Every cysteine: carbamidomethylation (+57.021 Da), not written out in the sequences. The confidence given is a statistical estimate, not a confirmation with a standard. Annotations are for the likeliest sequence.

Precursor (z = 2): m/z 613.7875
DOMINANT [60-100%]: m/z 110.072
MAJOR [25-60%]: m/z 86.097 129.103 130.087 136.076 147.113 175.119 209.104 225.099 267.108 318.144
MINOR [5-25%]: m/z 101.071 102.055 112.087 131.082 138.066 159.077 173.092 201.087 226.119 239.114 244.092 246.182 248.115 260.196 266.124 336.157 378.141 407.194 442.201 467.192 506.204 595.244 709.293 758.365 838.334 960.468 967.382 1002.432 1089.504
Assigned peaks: 86.10 -> immonium L/I | 101.07 -> immonium Q | 102.06 -> immonium E | 110.07 -> immonium H | 129.10 -> y1-H2O | 130.09 -> y1-NH3 | 147.11 -> y1 | 173.09 -> internal EA-CO | 201.09 -> internal EA | 239.11 -> a2 | 244.09 -> internal NE | 260.20 -> y2 | 267.11 -> b2 | 378.14 -> b3-H2O | 467.19 -> b4 | 595.24 -> b5 | 709.29 -> b6 | 838.33 -> b7 | 960.47 -> y8 | 967.38 -> b8 | 1089.50 -> y9
Top candidate: HEEAQNEEIK
Confidence: high
Could also be: none
Mods: none
Precursor error: +2.4 ppm
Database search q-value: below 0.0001
Protein: Cation efflux protein cytoplasmic domain-containing protein (CELE_F56C9.3, Q20864)
Residues: 119-128
Organism: Caenorhabditis elegans
Observed mass: 1225.560 Da

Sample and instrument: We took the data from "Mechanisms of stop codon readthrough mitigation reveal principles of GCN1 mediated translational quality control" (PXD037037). Species listed for the study: Caenorhabditis elegans and Homo sapiens. The protease used was trypsin. Fragment spectra were generated by HCD and measured on Q Exactive HF.